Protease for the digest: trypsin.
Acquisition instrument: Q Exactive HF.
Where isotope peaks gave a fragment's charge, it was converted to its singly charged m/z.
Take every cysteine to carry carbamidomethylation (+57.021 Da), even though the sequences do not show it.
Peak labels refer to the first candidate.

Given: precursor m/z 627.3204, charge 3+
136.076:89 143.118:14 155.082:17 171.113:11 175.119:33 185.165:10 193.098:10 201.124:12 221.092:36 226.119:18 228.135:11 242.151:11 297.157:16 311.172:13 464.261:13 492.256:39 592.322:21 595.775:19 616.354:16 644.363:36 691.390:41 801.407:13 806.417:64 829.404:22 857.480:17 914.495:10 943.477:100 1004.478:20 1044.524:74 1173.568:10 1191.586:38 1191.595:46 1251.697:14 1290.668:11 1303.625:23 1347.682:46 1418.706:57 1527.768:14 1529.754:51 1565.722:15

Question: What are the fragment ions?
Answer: 175.119 (y1 +R), 464.261 (y4 +AAF), 592.322 (y5 +Q), 691.390 (y6 +V), 806.417 (y7 +D), 943.477 (y8 +H), 1044.524 (y9 +T), 1191.586 (y10 +F), 1290.668 (y11 +V), 1347.682 (y12 +G), 221.092 (b2 +YG), 1529.754 (y14-NH3), 193.098 (a2), 143.118 (int. GL-CO), 171.113 (int. GL), 228.135 (int. VQ), 242.151 (int. LQ), 136.076 (imm. Y)

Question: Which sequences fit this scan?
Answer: YGLQAGVFTHDVQAAFR, near certain

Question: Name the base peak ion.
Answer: The ion y8 gives the peak at m/z 943.477; it corresponds to the last 8 residues (HDVQAAFR), charge 1+.

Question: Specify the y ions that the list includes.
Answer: y1, y4, y5, y6, y7, y8, y9, y10, y11 and y12.

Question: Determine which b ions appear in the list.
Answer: b2.